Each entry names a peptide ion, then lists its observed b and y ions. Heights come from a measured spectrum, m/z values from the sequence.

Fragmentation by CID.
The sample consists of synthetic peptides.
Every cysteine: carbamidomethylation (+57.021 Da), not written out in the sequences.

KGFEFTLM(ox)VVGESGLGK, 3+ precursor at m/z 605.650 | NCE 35
• mass_to_charge:186.124 | h:1 | label:b(2)
• mass_to_charge:204.134 | h:3 | label:y(2)
• mass_to_charge:231.140 | h:1 | label:y(5)++
• mass_to_charge:231.621 | h:1 | label:b(4)++
• mass_to_charge:305.155 | h:1 | label:b(5)++
• mass_to_charge:317.218 | h:1 | label:y(3)
• mass_to_charge:324.172 | h:1 | label:y(7)++
• mass_to_charge:333.192 | h:1 | label:b(3)
• mass_to_charge:355.679 | h:1 | label:b(6)++
• mass_to_charge:373.706 | h:20 | label:y(8)++
• mass_to_charge:374.240 | h:20 | label:y(4)
• mass_to_charge:412.221 | h:1 | label:b(7)++
• mass_to_charge:423.240 | h:6 | label:y(9)++
• mass_to_charge:461.272 | h:7 | label:y(5)
• mass_to_charge:462.235 | h:4 | label:b(4)
• mass_to_charge:485.739 | h:26 | label:b(8)++
• mass_to_charge:496.758 | h:15 | label:y(10)++
• mass_to_charge:535.273 | h:31 | label:b(9)++
• mass_to_charge:553.300 | h:3 | label:y(11)++
• mass_to_charge:584.807 | h:97 | label:b(10)++
• mass_to_charge:590.314 | h:15 | label:y(6)
• mass_to_charge:609.303 | h:1 | label:b(5)
• mass_to_charge:613.318 | h:2 | label:b(11)++
• mass_to_charge:647.336 | h:100 | label:y(7)
• mass_to_charge:677.358 | h:6 | label:y(13)++
• mass_to_charge:677.839 | h:6 | label:b(12)++
• mass_to_charge:710.351 | h:3 | label:b(6)
• mass_to_charge:721.355 | h:12 | label:b(13)++
• mass_to_charge:746.404 | h:24 | label:y(8)
• mass_to_charge:749.866 | h:2 | label:b(14)++
• mass_to_charge:806.408 | h:18 | label:b(15)++
• mass_to_charge:815.413 | h:1 | label:y(15)++
• mass_to_charge:823.435 | h:11 | label:b(7)
• mass_to_charge:834.919 | h:3 | label:b(16)++
• mass_to_charge:843.924 | h:1 | label:y(16)++
• mass_to_charge:845.473 | h:13 | label:y(9)
• mass_to_charge:970.470 | h:10 | label:b(8)
• mass_to_charge:992.508 | h:2 | label:y(10)
• mass_to_charge:1069.539 | h:14 | label:b(9)
• mass_to_charge:1105.592 | h:1 | label:y(11)
• mass_to_charge:1168.607 | h:1 | label:b(10)
• mass_to_charge:1225.629 | h:1 | label:b(11)
• mass_to_charge:1353.708 | h:1 | label:y(13)
• mass_to_charge:1498.725 | h:1 | label:b(14)

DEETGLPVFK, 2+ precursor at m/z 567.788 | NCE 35
• mass_to_charge:245.077 | h:35 | label:b(2)
• mass_to_charge:294.181 | h:7 | label:y(2)
• mass_to_charge:330.708 | h:1 | label:y(6)++
• mass_to_charge:374.119 | h:27 | label:b(3)
• mass_to_charge:381.231 | h:1 | label:y(7)++
• mass_to_charge:393.250 | h:1 | label:y(3)
• mass_to_charge:445.753 | h:9 | label:y(8)++
• mass_to_charge:475.167 | h:40 | label:b(4)
• mass_to_charge:490.302 | h:100 | label:y(4)
• mass_to_charge:510.274 | h:1 | label:y(9)++
• mass_to_charge:532.189 | h:8 | label:b(5)
• mass_to_charge:603.386 | h:14 | label:y(5)
• mass_to_charge:645.273 | h:56 | label:b(6)
• mass_to_charge:660.408 | h:69 | label:y(6)
• mass_to_charge:742.325 | h:1 | label:b(7)
• mass_to_charge:761.456 | h:65 | label:y(7)
• mass_to_charge:841.394 | h:8 | label:b(8)
• mass_to_charge:890.498 | h:61 | label:y(8)
• mass_to_charge:988.462 | h:11 | label:b(9)

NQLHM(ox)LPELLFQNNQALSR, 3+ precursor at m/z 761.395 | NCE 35
• mass_to_charge:243.109 | h:2 | label:b(2)
• mass_to_charge:262.151 | h:28 | label:y(2)
• mass_to_charge:287.669 | h:1 | label:y(5)++
• mass_to_charge:344.690 | h:1 | label:y(6)++
• mass_to_charge:356.193 | h:1 | label:b(3)
• mass_to_charge:375.235 | h:19 | label:y(3)
• mass_to_charge:377.189 | h:1 | label:b(6)++
• mass_to_charge:401.712 | h:1 | label:y(7)++
• mass_to_charge:425.716 | h:2 | label:b(7)++
• mass_to_charge:446.272 | h:28 | label:y(4)
• mass_to_charge:465.741 | h:9 | label:y(8)++
• mass_to_charge:490.237 | h:6 | label:b(8)++
• mass_to_charge:493.252 | h:1 | label:b(4)
• mass_to_charge:539.275 | h:21 | label:y(9)++
• mass_to_charge:546.779 | h:47 | label:b(9)++
• mass_to_charge:574.331 | h:17 | label:y(5)
• mass_to_charge:595.817 | h:12 | label:y(10)++
• mass_to_charge:603.321 | h:94 | label:b(10)++
• mass_to_charge:640.287 | h:3 | label:b(5)
• mass_to_charge:652.359 | h:6 | label:y(11)++
• mass_to_charge:676.855 | h:88 | label:b(11)++
• mass_to_charge:688.374 | h:28 | label:y(6)
• mass_to_charge:740.884 | h:71 | label:b(12)++
• mass_to_charge:753.371 | h:15 | label:b(6)
• mass_to_charge:765.407 | h:1 | label:y(13)++
• mass_to_charge:797.906 | h:26 | label:b(13)++
• mass_to_charge:802.417 | h:62 | label:y(7)
• mass_to_charge:821.949 | h:1 | label:y(14)++
• mass_to_charge:850.424 | h:1 | label:b(7)
• mass_to_charge:854.927 | h:20 | label:b(14)++
• mass_to_charge:895.467 | h:2 | label:y(15)++
• mass_to_charge:918.957 | h:39 | label:b(15)++
• mass_to_charge:930.475 | h:46 | label:y(8)
• mass_to_charge:954.475 | h:36 | label:b(16)++
• mass_to_charge:979.467 | h:7 | label:b(8)
• mass_to_charge:1011.017 | h:100 | label:b(17)++
• mass_to_charge:1020.538 | h:2 | label:y(17)++
• mass_to_charge:1054.533 | h:15 | label:b(18)++
• mass_to_charge:1077.544 | h:33 | label:y(9)
• mass_to_charge:1084.568 | h:1 | label:y(18)++
• mass_to_charge:1092.551 | h:13 | label:b(9)
• mass_to_charge:1190.628 | h:4 | label:y(10)
• mass_to_charge:1205.635 | h:23 | label:b(10)
• mass_to_charge:1303.712 | h:1 | label:y(11)
• mass_to_charge:1352.703 | h:7 | label:b(11)
• mass_to_charge:1432.754 | h:1 | label:y(12)
• mass_to_charge:1480.762 | h:1 | label:b(12)
• mass_to_charge:1594.805 | h:1 | label:b(13)

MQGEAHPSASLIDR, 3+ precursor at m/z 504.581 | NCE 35
• mass_to_charge:175.119 | h:1 | label:y(1)
• mass_to_charge:202.119 | h:1 | label:y(3)++
• mass_to_charge:258.661 | h:1 | label:y(4)++
• mass_to_charge:260.106 | h:12 | label:b(2)
• mass_to_charge:290.146 | h:1 | label:y(2)
• mass_to_charge:302.177 | h:1 | label:y(5)++
• mass_to_charge:317.128 | h:1 | label:b(3)
• mass_to_charge:327.637 | h:1 | label:b(6)++
• mass_to_charge:337.695 | h:1 | label:y(6)++
• mass_to_charge:376.163 | h:1 | label:b(7)++
• mass_to_charge:381.211 | h:1 | label:y(7)++
• mass_to_charge:403.230 | h:2 | label:y(3)
• mass_to_charge:419.679 | h:1 | label:b(8)++
• mass_to_charge:446.170 | h:2 | label:b(4)
• mass_to_charge:455.198 | h:5 | label:b(9)++
• mass_to_charge:498.267 | h:1 | label:y(9)++
• mass_to_charge:498.714 | h:1 | label:b(10)++
• mass_to_charge:516.314 | h:1 | label:y(4)
• mass_to_charge:517.208 | h:1 | label:b(5)
• mass_to_charge:533.786 | h:8 | label:y(10)++
• mass_to_charge:555.256 | h:1 | label:b(11)++
• mass_to_charge:598.307 | h:1 | label:y(11)++
• mass_to_charge:603.346 | h:2 | label:y(5)
• mass_to_charge:611.798 | h:1 | label:b(12)++
• mass_to_charge:626.818 | h:100 | label:y(12)++
• mass_to_charge:654.266 | h:7 | label:b(6)
• mass_to_charge:669.311 | h:2 | label:b(13)++
• mass_to_charge:674.383 | h:2 | label:y(6)
• mass_to_charge:690.847 | h:33 | label:y(13)++
• mass_to_charge:751.319 | h:1 | label:b(7)
• mass_to_charge:761.415 | h:1 | label:y(7)
• mass_to_charge:838.351 | h:1 | label:b(8)
• mass_to_charge:858.468 | h:8 | label:y(8)
• mass_to_charge:909.388 | h:1 | label:b(9)
• mass_to_charge:995.527 | h:1 | label:y(9)
• mass_to_charge:996.420 | h:1 | label:b(10)
• mass_to_charge:1066.564 | h:1 | label:y(10)
• mass_to_charge:1109.504 | h:1 | label:b(11)
• mass_to_charge:1195.607 | h:1 | label:y(11)

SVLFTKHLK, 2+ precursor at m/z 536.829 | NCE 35
• mass_to_charge:187.108 | h:12 | label:b(2)
• mass_to_charge:260.197 | h:6 | label:y(2)
• mass_to_charge:263.179 | h:1 | label:y(4)++
• mass_to_charge:300.192 | h:13 | label:b(3)
• mass_to_charge:313.703 | h:1 | label:y(5)++
• mass_to_charge:387.237 | h:8 | label:y(6)++
• mass_to_charge:397.256 | h:24 | label:y(3)
• mass_to_charge:407.235 | h:1 | label:b(7)++
• mass_to_charge:443.779 | h:100 | label:y(7)++
• mass_to_charge:447.260 | h:21 | label:b(4)
• mass_to_charge:463.777 | h:3 | label:b(8)++
• mass_to_charge:493.313 | h:3 | label:y(8)++
• mass_to_charge:525.351 | h:8 | label:y(4)
• mass_to_charge:548.308 | h:5 | label:b(5)
• mass_to_charge:626.398 | h:27 | label:y(5)
• mass_to_charge:676.403 | h:5 | label:b(6)
• mass_to_charge:773.467 | h:45 | label:y(6)
• mass_to_charge:813.462 | h:2 | label:b(7)
• mass_to_charge:886.551 | h:36 | label:y(7)
• mass_to_charge:926.546 | h:21 | label:b(8)

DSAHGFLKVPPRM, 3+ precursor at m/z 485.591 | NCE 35
• mass_to_charge:150.058 | h:2 | label:y(1)
• mass_to_charge:202.110 | h:1 | label:y(3)++
• mass_to_charge:203.066 | h:2 | label:b(2)
• mass_to_charge:206.085 | h:1 | label:b(4)++
• mass_to_charge:234.596 | h:1 | label:b(5)++
• mass_to_charge:250.636 | h:25 | label:y(4)++
• mass_to_charge:274.103 | h:1 | label:b(3)
• mass_to_charge:300.170 | h:8 | label:y(5)++
• mass_to_charge:306.159 | h:2 | label:y(2)
• mass_to_charge:308.130 | h:1 | label:b(6)++
• mass_to_charge:364.218 | h:3 | label:y(6)++
• mass_to_charge:364.672 | h:3 | label:b(7)++
• mass_to_charge:403.212 | h:15 | label:y(3)
• mass_to_charge:411.162 | h:6 | label:b(4)
• mass_to_charge:420.760 | h:7 | label:y(7)++
• mass_to_charge:428.719 | h:10 | label:b(8)++
• mass_to_charge:468.184 | h:8 | label:b(5)
• mass_to_charge:478.253 | h:36 | label:b(9)++
• mass_to_charge:494.294 | h:1 | label:y(8)++
• mass_to_charge:500.265 | h:100 | label:y(4)
• mass_to_charge:522.805 | h:8 | label:y(9)++
• mass_to_charge:526.780 | h:1 | label:b(10)++
• mass_to_charge:575.306 | h:1 | label:b(11)++
• mass_to_charge:591.334 | h:14 | label:y(10)++
• mass_to_charge:599.333 | h:21 | label:y(5)
• mass_to_charge:615.252 | h:6 | label:b(6)
• mass_to_charge:626.853 | h:21 | label:y(11)++
• mass_to_charge:653.357 | h:3 | label:b(12)++
• mass_to_charge:670.369 | h:1 | label:y(12)++
• mass_to_charge:727.428 | h:3 | label:y(6)
• mass_to_charge:728.336 | h:23 | label:b(7)
• mass_to_charge:840.512 | h:1 | label:y(7)
• mass_to_charge:856.431 | h:12 | label:b(8)
• mass_to_charge:955.500 | h:2 | label:b(9)
• mass_to_charge:987.581 | h:1 | label:y(8)
• mass_to_charge:1044.602 | h:1 | label:y(9)

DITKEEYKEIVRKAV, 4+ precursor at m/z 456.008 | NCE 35
• mass_to_charge:159.113 | h:1 | label:y(3)++
• mass_to_charge:189.123 | h:1 | label:y(2)
• mass_to_charge:191.467 | h:1 | label:y(5)+++
• mass_to_charge:229.118 | h:3 | label:b(2)
• mass_to_charge:229.162 | h:3 | label:y(6)+++
• mass_to_charge:237.163 | h:1 | label:y(4)++
• mass_to_charge:272.176 | h:1 | label:y(7)+++
• mass_to_charge:294.155 | h:1 | label:b(5)++
• mass_to_charge:314.875 | h:1 | label:y(8)+++
• mass_to_charge:317.218 | h:1 | label:y(3)
• mass_to_charge:330.166 | h:1 | label:b(3)
• mass_to_charge:336.506 | h:1 | label:b(8)+++
• mass_to_charge:343.240 | h:4 | label:y(6)++
• mass_to_charge:358.677 | h:1 | label:b(6)++
• mass_to_charge:369.229 | h:24 | label:y(9)+++
• mass_to_charge:379.521 | h:1 | label:b(9)+++
• mass_to_charge:407.761 | h:3 | label:y(7)++
• mass_to_charge:412.243 | h:2 | label:y(10)+++
• mass_to_charge:417.215 | h:1 | label:b(10)+++
• mass_to_charge:440.208 | h:2 | label:b(7)++
• mass_to_charge:450.238 | h:1 | label:b(11)+++
• mass_to_charge:458.261 | h:1 | label:b(4)
• mass_to_charge:471.808 | h:2 | label:y(8)++
• mass_to_charge:473.319 | h:1 | label:y(4)
• mass_to_charge:502.272 | h:1 | label:b(12)+++
• mass_to_charge:504.256 | h:1 | label:b(8)++
• mass_to_charge:531.638 | h:100 | label:y(13)+++
• mass_to_charge:544.970 | h:2 | label:b(13)+++
• mass_to_charge:553.340 | h:2 | label:y(9)++
• mass_to_charge:568.649 | h:8 | label:b(14)+++
• mass_to_charge:568.777 | h:8 | label:b(9)++
• mass_to_charge:572.388 | h:3 | label:y(5)
• mass_to_charge:587.304 | h:1 | label:b(5)
• mass_to_charge:617.861 | h:2 | label:y(10)++
• mass_to_charge:625.319 | h:4 | label:b(10)++
• mass_to_charge:674.853 | h:1 | label:b(11)++
• mass_to_charge:682.383 | h:11 | label:y(11)++
• mass_to_charge:685.472 | h:1 | label:y(6)
• mass_to_charge:716.346 | h:4 | label:b(6)
• mass_to_charge:746.430 | h:1 | label:y(12)++
• mass_to_charge:752.904 | h:1 | label:b(12)++
• mass_to_charge:796.954 | h:1 | label:y(13)++
• mass_to_charge:814.515 | h:1 | label:y(7)
• mass_to_charge:879.409 | h:1 | label:b(7)
• mass_to_charge:942.609 | h:1 | label:y(8)
• mass_to_charge:1007.504 | h:1 | label:b(8)
• mass_to_charge:1136.547 | h:1 | label:b(9)

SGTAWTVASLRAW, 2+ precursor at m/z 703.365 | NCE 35
• mass_to_charge:205.097 | h:7 | label:y(1)
• mass_to_charge:246.108 | h:3 | label:b(3)
• mass_to_charge:276.134 | h:45 | label:y(2)
• mass_to_charge:317.146 | h:7 | label:b(4)
• mass_to_charge:352.198 | h:1 | label:y(6)++
• mass_to_charge:432.235 | h:83 | label:y(3)
• mass_to_charge:452.256 | h:1 | label:y(8)++
• mass_to_charge:503.225 | h:24 | label:b(5)
• mass_to_charge:545.296 | h:46 | label:y(9)++
• mass_to_charge:545.319 | h:46 | label:y(4)
• mass_to_charge:565.801 | h:33 | label:b(11)++
• mass_to_charge:580.814 | h:3 | label:y(10)++
• mass_to_charge:601.320 | h:31 | label:b(12)++
• mass_to_charge:604.273 | h:16 | label:b(6)
• mass_to_charge:631.338 | h:3 | label:y(11)++
• mass_to_charge:632.352 | h:81 | label:y(5)
• mass_to_charge:703.341 | h:1 | label:b(7)
• mass_to_charge:703.389 | h:1 | label:y(6)
• mass_to_charge:774.378 | h:24 | label:b(8)
• mass_to_charge:802.457 | h:43 | label:y(7)
• mass_to_charge:861.410 | h:14 | label:b(9)
• mass_to_charge:903.505 | h:78 | label:y(8)
• mass_to_charge:974.494 | h:12 | label:b(10)
• mass_to_charge:1089.584 | h:33 | label:y(9)
• mass_to_charge:1130.595 | h:100 | label:b(11)
• mass_to_charge:1160.621 | h:5 | label:y(10)
• mass_to_charge:1201.632 | h:45 | label:b(12)
• mass_to_charge:1261.669 | h:1 | label:y(11)
• mass_to_charge:1318.690 | h:1 | label:y(12)